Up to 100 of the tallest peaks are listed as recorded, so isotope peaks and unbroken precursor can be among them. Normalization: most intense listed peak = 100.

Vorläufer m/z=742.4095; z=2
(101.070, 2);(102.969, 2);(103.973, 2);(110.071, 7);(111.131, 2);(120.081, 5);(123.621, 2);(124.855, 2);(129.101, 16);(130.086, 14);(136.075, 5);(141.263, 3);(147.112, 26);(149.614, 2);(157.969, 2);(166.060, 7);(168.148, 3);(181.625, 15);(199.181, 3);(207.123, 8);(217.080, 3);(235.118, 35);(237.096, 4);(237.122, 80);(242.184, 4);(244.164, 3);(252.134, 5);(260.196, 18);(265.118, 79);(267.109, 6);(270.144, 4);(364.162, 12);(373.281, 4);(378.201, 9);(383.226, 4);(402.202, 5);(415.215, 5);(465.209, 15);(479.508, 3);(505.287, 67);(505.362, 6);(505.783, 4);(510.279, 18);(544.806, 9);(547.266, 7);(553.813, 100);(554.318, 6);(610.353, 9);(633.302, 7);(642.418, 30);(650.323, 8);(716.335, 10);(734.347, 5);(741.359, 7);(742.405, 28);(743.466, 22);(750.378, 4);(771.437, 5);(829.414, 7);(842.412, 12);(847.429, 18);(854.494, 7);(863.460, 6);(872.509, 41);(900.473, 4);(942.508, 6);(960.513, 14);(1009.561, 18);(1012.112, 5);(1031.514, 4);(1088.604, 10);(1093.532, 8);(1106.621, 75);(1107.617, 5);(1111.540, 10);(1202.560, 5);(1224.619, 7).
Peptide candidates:
- TYLPHETPATLLK [99%]
PTMs: none; Chemical formula: C69H110N16O20; Theoretical neutral mass: 1482.8082 Da; Intensity explained: 77%; Precursor neutral mass: 1482.804 Da
Annotation: 147.112: y1 +K, 260.196: y2 +L, 373.281: y3 +L, 642.418: y6 +PAT, 872.509: y8 +ET, 1009.561: y9 +H, 505.287: y9(2+), 1106.621: y10 +P, 553.813: y10(2+), 610.353: y11(2+) +L, 265.118: b2 +TY, 378.201: b3 +L, 842.412: b7, 1111.540: b10 +PAT, 1224.619: b11 +L, 129.101: y1-H2O, 130.086: y1-NH3, 242.184: y2-H2O, 854.494: y8-H2O, 1088.604: y10-H2O, 544.806: y10-H2O(2+), 1093.532: b10-H2O, 547.266: b10-H2O(2+), 237.122: a2, 742.405: prec(2+), 207.123: internal PH-CO, 235.118: internal PH, 252.134: internal TPA-H2O, 267.109: internal HE, 270.144: internal TPA, 364.162: internal PHE, 383.226: internal PATL, 465.209: internal PHET, 633.302: internal PHETPA, 110.071: imm(H), 136.075: imm(Y), 554.318: y10(2+) iso1, 1107.617: y10 iso1

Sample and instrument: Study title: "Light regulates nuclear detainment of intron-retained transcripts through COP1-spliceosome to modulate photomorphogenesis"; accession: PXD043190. The specimen is from Arabidopsis thaliana. Experimental condition: genotype: DCS2 overexpression (YFP tag); treatment: immunoprecipitation bait DCS2 (YFP tag). enzyme=trypsin. Mass spectrometer Orbitrap Fusion, fragmentation HCD.